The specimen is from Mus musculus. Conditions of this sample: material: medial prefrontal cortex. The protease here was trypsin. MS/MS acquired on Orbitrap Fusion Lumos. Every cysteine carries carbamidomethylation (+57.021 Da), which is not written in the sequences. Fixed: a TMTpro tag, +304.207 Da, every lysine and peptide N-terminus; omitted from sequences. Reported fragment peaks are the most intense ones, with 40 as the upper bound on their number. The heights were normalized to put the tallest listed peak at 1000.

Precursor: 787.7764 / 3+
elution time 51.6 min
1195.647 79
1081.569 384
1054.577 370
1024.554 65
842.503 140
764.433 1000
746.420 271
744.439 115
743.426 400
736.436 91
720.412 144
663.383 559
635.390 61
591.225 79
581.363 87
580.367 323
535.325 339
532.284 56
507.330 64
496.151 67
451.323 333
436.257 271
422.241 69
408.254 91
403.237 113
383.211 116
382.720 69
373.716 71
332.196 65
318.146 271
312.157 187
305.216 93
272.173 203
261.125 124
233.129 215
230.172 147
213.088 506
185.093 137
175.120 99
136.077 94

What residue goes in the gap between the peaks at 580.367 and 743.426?
It works out to 163.059, which fits tyrosine (Y) (residue mass 163.063).

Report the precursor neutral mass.
The calculation (m/z − 1.00728) × 3 returns 2360.307 Da.

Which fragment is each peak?
- b4, 764.433
- b3, 663.383
- internal-PD, 213.088
- y3, 743.426
- b7, 1081.569
- y6, 1054.577
- b2, 535.325
- y1, 451.323
- y2, 580.367
- b1, 436.257
- internal-PYG, 318.146
- b4-H2O, 746.420
- internal-PY-CO, 233.129
- internal-PDV, 312.157
- y4, 842.503
- internal-PD-CO, 185.093
- internal-PY, 261.125
- imm(Y), 136.077
- whole tag, 305.216
- a4, 736.436
- b6, 1024.554
- a2, 507.330
- a3, 635.390

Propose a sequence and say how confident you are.
MVQTPYGIIPDVYEK
Assignment confidence: 99%

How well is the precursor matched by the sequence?
The theoretical value, m/z 787.7722, yields a relative error of +5.4 ppm.